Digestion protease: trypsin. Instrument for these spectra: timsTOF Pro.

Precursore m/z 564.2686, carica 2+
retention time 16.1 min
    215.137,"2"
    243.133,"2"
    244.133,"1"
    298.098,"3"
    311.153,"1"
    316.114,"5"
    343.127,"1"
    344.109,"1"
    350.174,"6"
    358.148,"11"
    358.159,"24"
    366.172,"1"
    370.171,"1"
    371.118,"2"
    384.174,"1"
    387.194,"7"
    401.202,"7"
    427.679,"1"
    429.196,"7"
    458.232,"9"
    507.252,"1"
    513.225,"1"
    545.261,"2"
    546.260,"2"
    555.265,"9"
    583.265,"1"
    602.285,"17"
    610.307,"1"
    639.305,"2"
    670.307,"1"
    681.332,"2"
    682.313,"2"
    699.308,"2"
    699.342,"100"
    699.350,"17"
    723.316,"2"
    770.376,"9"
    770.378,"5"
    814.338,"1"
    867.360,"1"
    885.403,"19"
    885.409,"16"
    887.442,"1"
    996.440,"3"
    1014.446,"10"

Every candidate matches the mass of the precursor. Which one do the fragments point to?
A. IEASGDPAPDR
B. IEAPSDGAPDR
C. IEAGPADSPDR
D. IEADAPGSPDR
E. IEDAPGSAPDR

E, namely IEDAPGSAPDR. Per candidate, the matched b and y ions number 7 for A, 6 for B, 4 for C, 7 for D and 14 for E.

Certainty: near certain
Matched peaks:
  387.19 y3 +PDR
  458.23 y4 +A
  545.26 y5 +S
  602.29 y6 +G
  699.34 y7 +P
  350.17 y7(2+)
  770.38 y8 +A
  885.41 y9 +D
  1014.45 y10 +E
  243.13 b2 +IE
  358.16 b3 +D
  429.20 b4 +A
  583.27 b6 +PG
  670.31 b7 +S
  370.17 y3-NH3
  681.33 y7-H2O
  682.31 y7-NH3
  996.44 y10-H2O
  215.14 a2
  401.20 a4
  555.27 precursor-H2O(2+)
  316.11 internal EDA